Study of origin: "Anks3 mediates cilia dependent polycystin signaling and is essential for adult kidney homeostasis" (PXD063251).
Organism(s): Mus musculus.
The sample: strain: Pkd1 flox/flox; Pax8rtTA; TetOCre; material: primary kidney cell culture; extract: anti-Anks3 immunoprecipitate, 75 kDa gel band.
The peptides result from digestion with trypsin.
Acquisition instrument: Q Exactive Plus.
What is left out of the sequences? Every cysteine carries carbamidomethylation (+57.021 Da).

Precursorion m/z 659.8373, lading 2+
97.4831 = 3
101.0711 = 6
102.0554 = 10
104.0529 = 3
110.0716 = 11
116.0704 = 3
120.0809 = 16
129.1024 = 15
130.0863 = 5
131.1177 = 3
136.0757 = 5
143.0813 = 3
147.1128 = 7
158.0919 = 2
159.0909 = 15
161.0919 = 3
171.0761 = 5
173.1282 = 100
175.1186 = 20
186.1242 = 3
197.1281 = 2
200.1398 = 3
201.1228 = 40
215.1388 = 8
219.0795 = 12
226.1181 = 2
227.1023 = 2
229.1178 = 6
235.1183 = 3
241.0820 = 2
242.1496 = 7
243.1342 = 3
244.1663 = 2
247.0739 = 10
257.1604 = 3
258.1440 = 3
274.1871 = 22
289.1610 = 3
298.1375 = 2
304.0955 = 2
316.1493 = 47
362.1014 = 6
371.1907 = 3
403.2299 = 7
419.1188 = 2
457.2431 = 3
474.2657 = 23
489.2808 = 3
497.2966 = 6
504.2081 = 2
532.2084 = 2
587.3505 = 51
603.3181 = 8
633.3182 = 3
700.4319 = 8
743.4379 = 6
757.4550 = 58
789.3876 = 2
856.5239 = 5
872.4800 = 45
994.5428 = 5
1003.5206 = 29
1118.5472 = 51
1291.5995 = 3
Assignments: 175.1186 (y1+), 274.1871 (y2+), 403.2299 (y3+), 474.2657 (y4+), 587.3505 (y5+), 700.4319 (y6+), 757.4550 (y7+), 872.4800 (y8+), 1003.5206 (y9+), 1118.5472 (y10+), 201.1228 (b2+), 316.1493 (b3+), 158.0919 (y1-NH3+), 257.1604 (y2-NH3+), 457.2431 (y4-NH3+), 298.1375 (b3-H2O+), 173.1282 (a2+), 219.0795 (internal-DM-CO), 229.1178 (internal-LD), 247.0739 (internal-DM), 304.0955 (internal-MDG), 362.1014 (internal-DMD), 419.1188 (internal-DMDG), 102.0554 (E immonium), 104.0529 (M immonium)
Call: SLDMDGIIAEVR
ID confidence: confident, 99%
Next best: none in contention
Molecular formula: C55H95N15O20S | Calculated mass: 1317.6599 Da | Precursor mass error: +0.1 ppm | Share of listed intensity explained: 74% | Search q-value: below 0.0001 | Protein: Keratin, type II cytoskeletal 8 (Krt8, P11679) | Residues: 259-270 | Residues the ladder does not order: S1-L2